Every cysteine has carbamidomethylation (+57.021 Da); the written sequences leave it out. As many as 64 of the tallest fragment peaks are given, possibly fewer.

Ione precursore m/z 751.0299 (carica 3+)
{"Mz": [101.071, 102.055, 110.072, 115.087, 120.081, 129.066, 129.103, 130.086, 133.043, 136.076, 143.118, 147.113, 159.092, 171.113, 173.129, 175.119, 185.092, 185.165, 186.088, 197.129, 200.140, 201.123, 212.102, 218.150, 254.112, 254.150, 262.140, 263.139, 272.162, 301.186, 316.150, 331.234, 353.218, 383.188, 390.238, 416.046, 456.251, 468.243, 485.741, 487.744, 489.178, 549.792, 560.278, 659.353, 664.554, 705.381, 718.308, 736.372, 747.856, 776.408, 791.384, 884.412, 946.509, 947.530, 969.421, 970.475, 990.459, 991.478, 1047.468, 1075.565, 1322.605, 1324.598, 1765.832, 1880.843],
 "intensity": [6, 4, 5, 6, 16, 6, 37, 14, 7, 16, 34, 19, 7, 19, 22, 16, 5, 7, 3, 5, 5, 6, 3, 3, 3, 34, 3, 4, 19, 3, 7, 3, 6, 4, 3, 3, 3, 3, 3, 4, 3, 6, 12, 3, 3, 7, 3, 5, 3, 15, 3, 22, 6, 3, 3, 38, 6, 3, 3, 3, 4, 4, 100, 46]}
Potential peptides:
1. GLTVDPSSTACSEGIASVEKDK [very strong, 99%]
Mods: only the fixed ones | Chemical formula: C92H155N25O38S | Monoisotopic mass: 2250.0686 Da | Bond coverage: 14 of 21 | Source protein: Stress-induced protein sti1, putative (Tb05.26K5.210, Q57ZX0) | Protein's organism: Trypanosoma brucei | Observed mass: 2250.068 Da | Stretches of unproven order: G1-L2, P6-S7, T9-A10, C11-S12, G14-I15, S17-E19
Marked peaks:
102.055  E immonium
129.103  y1-H2O
130.086  y1-NH3
133.043  C(cam) immonium
143.118  a2
147.113  y1
171.113  b2
173.129  int. TV-CO
185.092  int. PS
201.123  int. TV
254.150  b3-H2O
262.140  y2
272.162  b3
316.150  int. TVD
353.218  b4-H2O
390.238  y3
468.243  b5-H2O
705.381  y6
747.856  y14++
776.408  y7
791.384  y15++
946.509  y9
990.459  y19++
1075.565  y10
1322.605  y12
1765.832  y17
1880.843  y18

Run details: The sample originates from Trypanosoma brucei. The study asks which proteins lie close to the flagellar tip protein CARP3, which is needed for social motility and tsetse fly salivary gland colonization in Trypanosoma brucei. Sample conditions: material: cells; time: bloodstream form. The digestion used trypsin. The instrument in this experiment was Q Exactive. Note that fragments of known charge are reported as if singly charged.